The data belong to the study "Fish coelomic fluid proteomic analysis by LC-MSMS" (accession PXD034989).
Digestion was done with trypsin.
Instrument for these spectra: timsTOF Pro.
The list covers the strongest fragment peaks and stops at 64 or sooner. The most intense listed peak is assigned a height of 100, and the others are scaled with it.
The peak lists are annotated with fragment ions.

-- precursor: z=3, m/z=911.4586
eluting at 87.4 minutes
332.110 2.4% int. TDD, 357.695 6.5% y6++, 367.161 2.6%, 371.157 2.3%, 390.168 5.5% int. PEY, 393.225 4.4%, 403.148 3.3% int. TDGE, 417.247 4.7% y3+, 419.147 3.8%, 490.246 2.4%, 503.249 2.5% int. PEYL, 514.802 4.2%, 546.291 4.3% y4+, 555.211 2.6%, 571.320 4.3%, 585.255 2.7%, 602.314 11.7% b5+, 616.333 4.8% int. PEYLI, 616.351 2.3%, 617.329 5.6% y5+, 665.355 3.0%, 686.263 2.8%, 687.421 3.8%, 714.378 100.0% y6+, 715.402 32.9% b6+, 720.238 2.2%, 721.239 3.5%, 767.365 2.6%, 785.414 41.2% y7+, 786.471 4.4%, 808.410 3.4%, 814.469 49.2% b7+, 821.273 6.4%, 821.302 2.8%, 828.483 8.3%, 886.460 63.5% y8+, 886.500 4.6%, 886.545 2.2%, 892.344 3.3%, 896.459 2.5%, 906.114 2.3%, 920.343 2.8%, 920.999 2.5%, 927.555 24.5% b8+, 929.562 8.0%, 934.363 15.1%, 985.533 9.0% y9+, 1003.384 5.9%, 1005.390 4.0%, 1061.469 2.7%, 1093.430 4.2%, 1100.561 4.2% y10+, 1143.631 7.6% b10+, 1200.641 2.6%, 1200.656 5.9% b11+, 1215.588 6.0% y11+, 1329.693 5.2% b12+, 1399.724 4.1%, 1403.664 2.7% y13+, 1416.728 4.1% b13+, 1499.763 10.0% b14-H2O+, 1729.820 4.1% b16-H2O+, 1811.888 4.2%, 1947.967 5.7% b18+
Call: VPEYLIVITDGESTDDVTAPAEELR [very high]
Modifications: none
Explained intensity: 75%
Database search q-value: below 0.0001
Precursor neutral mass: 2731.354 Da
Residues the ladder does not order: V1-L5, T9-D10, E23-R25